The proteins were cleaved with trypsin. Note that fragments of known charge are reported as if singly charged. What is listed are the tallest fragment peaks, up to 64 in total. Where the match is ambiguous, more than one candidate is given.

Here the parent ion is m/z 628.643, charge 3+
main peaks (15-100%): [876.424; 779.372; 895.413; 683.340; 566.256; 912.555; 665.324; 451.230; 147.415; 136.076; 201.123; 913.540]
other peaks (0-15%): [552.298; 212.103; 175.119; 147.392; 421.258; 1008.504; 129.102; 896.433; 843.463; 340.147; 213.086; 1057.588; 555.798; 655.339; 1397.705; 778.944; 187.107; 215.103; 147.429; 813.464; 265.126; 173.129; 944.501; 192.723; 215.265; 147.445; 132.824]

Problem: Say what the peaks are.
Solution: [(175.12, "y1"), (451.23, "y3"), (566.26, "y4"), (665.32, "y5"), (779.37, "y6"), (876.42, "y7"), (421.26, "b4"), (552.30, "b5"), (683.34, "b6"), (895.41, "b8"), (1008.50, "b9"), (187.11, "internal VD-CO"), (212.10, "internal PN"), (213.09, "internal PD"), (215.10, "internal VD"), (340.15, "internal AHM")]

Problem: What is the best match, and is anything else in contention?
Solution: IVAHMMPDLPNVDFER
Confidence: 99%
Next best: n/a

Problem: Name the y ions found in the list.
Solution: y1, y3, y4, y5, y6 and y7.

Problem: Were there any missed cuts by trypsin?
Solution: None present.

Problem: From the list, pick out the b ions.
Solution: b4, b5, b6, b8 and b9.